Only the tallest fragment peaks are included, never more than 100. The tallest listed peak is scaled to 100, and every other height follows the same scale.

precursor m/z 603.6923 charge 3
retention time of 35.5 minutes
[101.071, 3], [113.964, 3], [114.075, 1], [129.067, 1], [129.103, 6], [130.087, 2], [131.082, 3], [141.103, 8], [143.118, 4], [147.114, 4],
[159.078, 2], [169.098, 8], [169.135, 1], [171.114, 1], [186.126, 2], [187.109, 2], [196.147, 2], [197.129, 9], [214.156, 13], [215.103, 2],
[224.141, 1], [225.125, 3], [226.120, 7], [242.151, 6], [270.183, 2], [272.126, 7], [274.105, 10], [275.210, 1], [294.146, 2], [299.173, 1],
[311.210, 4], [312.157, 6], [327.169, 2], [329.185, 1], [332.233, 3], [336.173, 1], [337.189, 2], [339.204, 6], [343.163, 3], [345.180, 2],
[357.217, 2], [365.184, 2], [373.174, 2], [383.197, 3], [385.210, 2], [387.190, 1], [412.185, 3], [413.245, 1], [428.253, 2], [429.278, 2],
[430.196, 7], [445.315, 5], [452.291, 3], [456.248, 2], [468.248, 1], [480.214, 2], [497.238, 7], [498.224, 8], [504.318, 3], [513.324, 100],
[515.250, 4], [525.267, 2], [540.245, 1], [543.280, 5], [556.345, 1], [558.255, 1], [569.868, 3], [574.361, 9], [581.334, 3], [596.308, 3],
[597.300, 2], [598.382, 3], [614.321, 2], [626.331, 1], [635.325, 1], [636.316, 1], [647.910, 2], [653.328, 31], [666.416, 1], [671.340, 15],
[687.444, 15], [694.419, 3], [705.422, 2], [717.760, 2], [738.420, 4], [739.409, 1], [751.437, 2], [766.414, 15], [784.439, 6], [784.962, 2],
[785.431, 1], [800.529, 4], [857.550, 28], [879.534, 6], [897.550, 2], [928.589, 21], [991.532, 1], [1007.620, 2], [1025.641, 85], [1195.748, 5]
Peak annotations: a1 101.071 | int AG 129.067 | y1-H2O 129.103 | y1-NH3 130.087 | int SA-CO 131.082 | int PA-CO 141.103 | int GI-CO 143.118 | y1 147.114 | int SA 159.078 | int PA 169.098 | int GI 171.114 | int GK 186.126 | int DV-CO 187.109 | a2 214.156 | int DV 215.103 | b2-H2O 224.141 | b2-NH3 225.125 | int PAG 226.120 | b2 242.151 | int VGI 270.183 | int DVG 272.126 | int SAD 274.105 | y2 275.210 | b3-NH3 312.157 | b3 329.185 | y3 332.233 | int GIPA 339.204 | int ADVG 343.163 | int SADV 373.174 | b4-NH3 383.197 | int DVGI 385.210 | int LSAD 387.190 | int GLIE 413.245 | int ELGK 428.253 | y8++ 429.278 | y4 445.315 | int PAGLI 452.291 | b5-H2O 497.238 | b5-NH3 498.224 | y10-H2O++ 504.318 | y10++ 513.324 | b5 515.250 | y5-H2O 556.345 | y11++ 569.868 | y5 574.361 | int PAGLIE 581.334 | b6-H2O 596.308 | b6-NH3 597.300 | y12++ 598.382 | b6 614.321 | y13++ 647.910 | b7-H2O 653.328 | b7 671.340 | y6 687.444 | y14++ 705.422 | b8-H2O 766.414 | y7 800.529 | y8 857.550 | y9 928.589 | b11-H2O 991.532 | y10-H2O 1007.620 | y10 1025.641 | y12 1195.748
Putative peptide: QLSADVGIPAGLIELGKK (prob. 0.99)
Molecular formula: C81H141N21O25
Calculated monoisotopic mass: 1808.0407 Da
Intensity explained: 85%
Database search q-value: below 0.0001
Neutral mass: 1808.055 Da
Residues the ladder does not order: Q1-L2

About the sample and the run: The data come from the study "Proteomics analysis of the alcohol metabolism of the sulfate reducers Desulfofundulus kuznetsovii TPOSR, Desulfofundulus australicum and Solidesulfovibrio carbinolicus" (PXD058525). Proteolysis was carried out with trypsin. Fragment spectra were generated by HCD and measured on Orbitrap Exploris 480.